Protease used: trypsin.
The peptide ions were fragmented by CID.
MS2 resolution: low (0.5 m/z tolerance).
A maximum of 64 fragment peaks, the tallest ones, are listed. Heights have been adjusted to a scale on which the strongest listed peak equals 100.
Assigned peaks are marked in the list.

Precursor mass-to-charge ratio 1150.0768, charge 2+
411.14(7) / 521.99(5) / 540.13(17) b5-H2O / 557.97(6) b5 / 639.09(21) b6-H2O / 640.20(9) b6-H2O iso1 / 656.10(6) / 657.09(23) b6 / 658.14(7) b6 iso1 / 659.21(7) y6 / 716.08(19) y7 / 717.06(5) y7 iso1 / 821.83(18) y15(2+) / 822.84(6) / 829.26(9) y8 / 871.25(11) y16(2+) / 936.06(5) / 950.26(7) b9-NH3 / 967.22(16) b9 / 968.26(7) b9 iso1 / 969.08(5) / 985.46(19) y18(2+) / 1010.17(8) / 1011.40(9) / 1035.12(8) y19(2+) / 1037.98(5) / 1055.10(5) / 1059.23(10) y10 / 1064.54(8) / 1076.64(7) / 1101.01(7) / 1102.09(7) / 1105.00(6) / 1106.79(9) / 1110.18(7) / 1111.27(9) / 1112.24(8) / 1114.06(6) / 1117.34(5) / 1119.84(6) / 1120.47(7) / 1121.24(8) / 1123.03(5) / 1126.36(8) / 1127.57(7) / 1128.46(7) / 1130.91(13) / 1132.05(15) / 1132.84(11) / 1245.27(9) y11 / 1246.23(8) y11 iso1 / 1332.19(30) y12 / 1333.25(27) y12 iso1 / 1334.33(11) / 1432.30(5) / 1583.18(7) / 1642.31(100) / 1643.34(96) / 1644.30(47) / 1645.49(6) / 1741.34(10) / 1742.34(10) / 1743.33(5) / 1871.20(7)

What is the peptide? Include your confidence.
ETVVEVPNVSWDDIGGLENVK
How sure: very strong, 99%
Could also be: n/a

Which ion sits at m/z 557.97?
m/z 557.97, ion b5, the first 5 residues (ETVVE), charge 1+.

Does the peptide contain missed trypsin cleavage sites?
None were missed.

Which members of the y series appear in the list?
y6, y7, y8, y10, y11, y12, y15, y16, y18 and y19.

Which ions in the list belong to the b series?
b5, b6 and b9.